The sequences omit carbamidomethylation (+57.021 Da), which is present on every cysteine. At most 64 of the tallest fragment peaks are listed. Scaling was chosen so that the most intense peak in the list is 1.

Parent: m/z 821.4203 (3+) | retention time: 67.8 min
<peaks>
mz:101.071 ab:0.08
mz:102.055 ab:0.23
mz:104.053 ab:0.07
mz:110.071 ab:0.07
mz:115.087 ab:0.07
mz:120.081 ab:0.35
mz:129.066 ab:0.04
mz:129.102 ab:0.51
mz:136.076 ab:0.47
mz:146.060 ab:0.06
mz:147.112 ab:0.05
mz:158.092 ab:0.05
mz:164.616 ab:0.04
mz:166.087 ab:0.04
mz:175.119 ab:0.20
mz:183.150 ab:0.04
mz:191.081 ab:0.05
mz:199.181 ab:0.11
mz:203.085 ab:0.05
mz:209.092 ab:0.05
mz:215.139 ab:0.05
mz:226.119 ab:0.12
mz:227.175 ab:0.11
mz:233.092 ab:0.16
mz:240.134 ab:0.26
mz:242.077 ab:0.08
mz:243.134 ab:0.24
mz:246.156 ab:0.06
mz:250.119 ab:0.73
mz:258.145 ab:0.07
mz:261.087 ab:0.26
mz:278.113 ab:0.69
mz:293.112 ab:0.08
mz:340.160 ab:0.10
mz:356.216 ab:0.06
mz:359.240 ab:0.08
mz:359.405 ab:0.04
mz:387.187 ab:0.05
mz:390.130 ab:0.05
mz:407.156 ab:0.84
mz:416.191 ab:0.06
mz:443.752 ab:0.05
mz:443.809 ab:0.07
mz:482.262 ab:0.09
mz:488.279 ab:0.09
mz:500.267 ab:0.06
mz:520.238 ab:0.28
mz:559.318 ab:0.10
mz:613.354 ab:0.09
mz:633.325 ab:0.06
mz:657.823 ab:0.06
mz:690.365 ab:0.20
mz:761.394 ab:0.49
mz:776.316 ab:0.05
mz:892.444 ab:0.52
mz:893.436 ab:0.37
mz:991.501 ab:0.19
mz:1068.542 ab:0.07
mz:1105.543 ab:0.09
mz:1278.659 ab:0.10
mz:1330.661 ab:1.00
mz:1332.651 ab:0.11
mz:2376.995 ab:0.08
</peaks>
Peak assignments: {"y1": 175.119, "y2": 246.156, "y3": 359.240, "y4": 488.279, "y5": 559.318, "y6": 690.365, "y7": 761.394, "y8": 892.444, "y9": 991.501, "y10": 1105.543, "y12": 1330.661, "b2": 278.113, "b3": 407.156, "b4": 520.238, "b5": 633.325, "y1-NH3": 158.092, "b2-NH3": 261.087, "b3-NH3": 390.130, "a2": 250.119, "int LI-CO": 199.181, "int MA": 203.085, "int EL-CO": 215.139, "int PQ": 226.119, "int LI": 227.175, "int EK-H2O": 240.134, "int EL": 243.134, "int EK": 258.145, "int YE": 293.112, "int PQN": 340.160, "int ELI": 356.216, "int EKE": 387.187, "int LEKE": 500.267, "Q immonium": 101.071, "E immonium": 102.055, "M immonium": 104.053, "Y immonium": 136.076}
Top candidate: NYELILEKEPQNVMAMAELAR (confidence 0.99)
Modifications: none
Formula: C107H176N28O34S2
Theoretical neutral mass: 2461.2345 Da
Precursor mass error: +1.8 ppm
Bonds covered: 15 of 20
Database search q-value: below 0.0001
Observed mass: 2461.239 Da
Order taken from the database: N1-Y2, L6-E9, P10-Q11

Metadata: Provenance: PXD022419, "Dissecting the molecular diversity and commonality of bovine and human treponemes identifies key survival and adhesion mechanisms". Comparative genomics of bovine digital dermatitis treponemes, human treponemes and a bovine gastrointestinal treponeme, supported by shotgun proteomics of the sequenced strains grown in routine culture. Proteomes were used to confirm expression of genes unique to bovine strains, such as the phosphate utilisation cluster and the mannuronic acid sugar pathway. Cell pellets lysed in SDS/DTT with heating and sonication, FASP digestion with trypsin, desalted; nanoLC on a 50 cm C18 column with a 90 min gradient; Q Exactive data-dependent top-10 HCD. Experimental condition: material: cell pellet. Digested with trypsin. Analysis was carried out on Q Exactive.